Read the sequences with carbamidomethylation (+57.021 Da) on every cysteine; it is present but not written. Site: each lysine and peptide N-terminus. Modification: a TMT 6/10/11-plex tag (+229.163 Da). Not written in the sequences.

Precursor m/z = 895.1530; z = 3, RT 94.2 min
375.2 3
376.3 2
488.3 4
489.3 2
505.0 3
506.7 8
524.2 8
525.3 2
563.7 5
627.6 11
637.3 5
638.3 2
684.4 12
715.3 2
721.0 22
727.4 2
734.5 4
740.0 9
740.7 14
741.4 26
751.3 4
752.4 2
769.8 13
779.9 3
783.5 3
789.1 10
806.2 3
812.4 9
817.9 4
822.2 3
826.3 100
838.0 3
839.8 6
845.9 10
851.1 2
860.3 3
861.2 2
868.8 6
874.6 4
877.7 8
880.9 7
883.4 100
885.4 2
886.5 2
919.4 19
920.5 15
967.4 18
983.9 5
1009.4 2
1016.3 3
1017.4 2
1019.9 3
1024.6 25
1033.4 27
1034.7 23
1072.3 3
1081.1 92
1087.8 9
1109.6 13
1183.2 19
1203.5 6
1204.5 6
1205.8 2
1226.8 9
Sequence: FQEHLQLQNLGINPANIGFSTL (99%)
PTMs: only the fixed ones
Theoretical neutral mass: 2682.4332 Da
Backbone bonds with an ion: 10 of 21
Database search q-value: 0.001
Protein match: Clathrin heavy chain 1 (CLTC, Q00610)
Taxon: Homo sapiens
Precursor neutral mass: 2682.437 Da
Ion assignments: [(524.2, "y5"), (637.3, "y6"), (751.3, "y7"), (919.4, "y9"), (1033.4, "y10"), (1203.5, "y12"), (627.6, "b8²⁺"), (684.4, "b9²⁺"), (769.8, "b11²⁺"), (826.3, "b12²⁺"), (883.4, "b13²⁺"), (967.4, "b15²⁺"), (1109.6, "b18²⁺"), (488.3, "b2-NH3"), (525.3, "y5 13C"), (638.3, "y6 13C"), (752.4, "y7 13C"), (1204.5, "y12 13C")]

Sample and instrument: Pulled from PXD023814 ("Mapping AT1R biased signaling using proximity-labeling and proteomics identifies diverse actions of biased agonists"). The sample was obtained from Homo sapiens. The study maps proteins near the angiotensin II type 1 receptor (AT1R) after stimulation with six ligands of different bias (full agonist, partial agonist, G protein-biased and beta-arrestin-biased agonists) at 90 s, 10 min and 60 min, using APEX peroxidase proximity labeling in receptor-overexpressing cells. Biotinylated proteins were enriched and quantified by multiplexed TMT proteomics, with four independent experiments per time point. Experimental condition: material: cells (streptavidin-enriched proximity-labeled proteins); genotype: doxycycline-inducible AT1R-APEX overexpression; extract: biotin-streptavidin enrichment; method: TMT multiplexed labeling, Orbitrap. The digesting enzyme was trypsin. Fragment ions were generated by CID. Low-resolution MS/MS; allow 0.5 m/z on fragment masses.